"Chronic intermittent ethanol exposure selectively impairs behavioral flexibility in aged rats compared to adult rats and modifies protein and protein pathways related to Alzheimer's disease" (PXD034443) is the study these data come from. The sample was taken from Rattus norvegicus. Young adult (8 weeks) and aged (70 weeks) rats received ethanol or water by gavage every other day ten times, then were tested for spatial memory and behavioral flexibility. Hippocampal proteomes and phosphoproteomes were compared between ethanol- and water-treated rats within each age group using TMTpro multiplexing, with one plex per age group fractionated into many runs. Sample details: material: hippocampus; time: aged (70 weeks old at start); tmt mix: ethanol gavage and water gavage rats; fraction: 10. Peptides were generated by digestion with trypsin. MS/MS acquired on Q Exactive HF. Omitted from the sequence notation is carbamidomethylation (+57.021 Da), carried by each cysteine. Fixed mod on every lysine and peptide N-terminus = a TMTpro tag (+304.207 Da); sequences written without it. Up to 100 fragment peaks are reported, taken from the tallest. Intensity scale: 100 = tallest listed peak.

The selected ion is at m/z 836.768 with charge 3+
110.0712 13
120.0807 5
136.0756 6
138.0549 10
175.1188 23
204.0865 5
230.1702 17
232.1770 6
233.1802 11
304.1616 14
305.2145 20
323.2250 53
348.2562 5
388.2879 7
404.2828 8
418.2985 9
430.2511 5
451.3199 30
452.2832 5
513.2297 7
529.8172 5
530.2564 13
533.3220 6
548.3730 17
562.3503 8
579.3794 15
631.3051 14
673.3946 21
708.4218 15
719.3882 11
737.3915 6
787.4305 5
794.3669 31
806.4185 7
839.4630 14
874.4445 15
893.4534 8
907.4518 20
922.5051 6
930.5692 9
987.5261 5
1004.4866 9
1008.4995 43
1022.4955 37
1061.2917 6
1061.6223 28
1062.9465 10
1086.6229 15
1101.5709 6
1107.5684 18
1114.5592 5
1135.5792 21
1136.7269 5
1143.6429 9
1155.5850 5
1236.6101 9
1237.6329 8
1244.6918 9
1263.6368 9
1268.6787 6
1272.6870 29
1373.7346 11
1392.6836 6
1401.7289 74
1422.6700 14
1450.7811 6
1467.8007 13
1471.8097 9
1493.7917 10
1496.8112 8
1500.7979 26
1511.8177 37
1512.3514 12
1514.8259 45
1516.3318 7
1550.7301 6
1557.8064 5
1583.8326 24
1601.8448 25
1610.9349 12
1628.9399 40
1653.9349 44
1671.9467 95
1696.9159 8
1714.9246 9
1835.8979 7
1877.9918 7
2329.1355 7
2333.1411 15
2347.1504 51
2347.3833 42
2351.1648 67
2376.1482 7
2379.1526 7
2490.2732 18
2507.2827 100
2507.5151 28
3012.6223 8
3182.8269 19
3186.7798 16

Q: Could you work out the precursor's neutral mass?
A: M = (m/z − 1.00728) × 3 = 2507.282 Da.

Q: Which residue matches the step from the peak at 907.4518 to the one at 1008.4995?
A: The gap is 101.0477, which matches threonine (T), residue mass 101.0477.

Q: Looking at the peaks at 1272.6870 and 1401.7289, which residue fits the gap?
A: The two peaks differ by 129.0419; this matches glutamate (E), residue mass 129.0426.

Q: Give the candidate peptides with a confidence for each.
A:
1. RPDVSVQGEEVTLYTPEER: 99%

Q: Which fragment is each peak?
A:
* 1401.7289 = b10
* 1008.4995 = y8
* 794.3669 = y6
* 1272.6870 = b9
* 1500.7979 = b11
* 1601.8448 = b12
* 1583.8326 = b12-H2O
* 175.1188 = y1
* 673.3946 = b3
* 907.4518 = y7
* 305.2145 = tag ion
* 1107.5684 = y9
* 1086.6229 = b7
* 304.1616 = y2
* 631.3051 = y5
* 1422.6700 = y12
* 530.2564 = y4
* 1373.7346 = a10
* 1236.6101 = y10
* 1244.6918 = a9
* 1143.6429 = b8
* 1714.9246 = b13
* 1696.9159 = b13-H2O
* 513.2297 = y4-NH3
* 1835.8979 = y16
* 1877.9918 = b14
* 1550.7301 = y13
* 136.0756 = immonium Y
* 430.2511 = b5^2

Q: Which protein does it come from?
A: Exosome complex component RRP45 (Exosc9, Q4QR75), residues 162 to 180.